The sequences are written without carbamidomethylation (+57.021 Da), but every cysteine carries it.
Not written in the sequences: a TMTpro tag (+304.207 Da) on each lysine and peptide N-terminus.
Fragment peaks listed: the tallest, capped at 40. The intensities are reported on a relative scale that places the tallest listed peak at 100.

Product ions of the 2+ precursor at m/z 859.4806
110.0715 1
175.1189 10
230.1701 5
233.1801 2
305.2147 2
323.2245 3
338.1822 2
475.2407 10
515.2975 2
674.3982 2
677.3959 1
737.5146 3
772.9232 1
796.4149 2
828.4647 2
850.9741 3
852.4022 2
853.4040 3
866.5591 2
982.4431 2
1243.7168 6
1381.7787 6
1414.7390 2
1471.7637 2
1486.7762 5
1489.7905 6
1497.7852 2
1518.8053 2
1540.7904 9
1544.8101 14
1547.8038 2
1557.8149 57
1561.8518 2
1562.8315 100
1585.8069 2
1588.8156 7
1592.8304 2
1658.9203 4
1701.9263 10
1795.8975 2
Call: KETFEHYR
Est. probability: 0.90
Mods: only the fixed ones | Elemental formula: C66[13C]14H122N16[15N]4O21 | Precursor error: +1.3 ppm | Backbone bonds with an ion: 5 of 7 | Source protein: Laminin subunit beta-1 (LOC103062972, A0A9F2WH13) | Position in protein: 680-687 | Species: Python bivittatus | Measured neutral mass: 1716.947 Da | Residues whose order the peaks leave open: T3-E5
Labelled peaks:
110.0715 1 immonium H
175.1189 10 y1
230.1701 5 n/a
233.1801 2 n/a
305.2147 2 tag ion
323.2245 3 n/a
338.1822 2 y2
475.2407 10 y3
515.2975 2 n/a
674.3982 2 n/a
677.3959 1 n/a
737.5146 3 b1
772.9232 1 n/a
796.4149 2 n/a
828.4647 2 n/a
850.9741 3 precursor-NH3²⁺
852.4022 2 y6
853.4040 3 n/a
866.5591 2 b2
982.4431 2 n/a
1243.7168 6 b5
1381.7787 6 n/a
1414.7390 2 n/a
1471.7637 2 n/a
1486.7762 5 n/a
1489.7905 6 n/a
1497.7852 2 n/a
1518.8053 2 n/a
1540.7904 9 n/a
1544.8101 14 n/a
1547.8038 2 n/a
1557.8149 57 n/a
1561.8518 2 n/a
1562.8315 100 n/a
1585.8069 2 n/a
1588.8156 7 n/a
1592.8304 2 n/a
1658.9203 4 n/a
1701.9263 10 n/a
1795.8975 2 n/a

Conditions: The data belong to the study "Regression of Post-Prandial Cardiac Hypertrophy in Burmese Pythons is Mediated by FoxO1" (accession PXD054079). Sample organism: Python bivittatus. Sample details: material: heart ventricle tissue; mixed: pooled feeding timepoints (TMT multiplex). Enzyme: trypsin. Analysis was carried out on Q Exactive HF-X. The software merged each recognised isotope cluster into one peak at charge 1.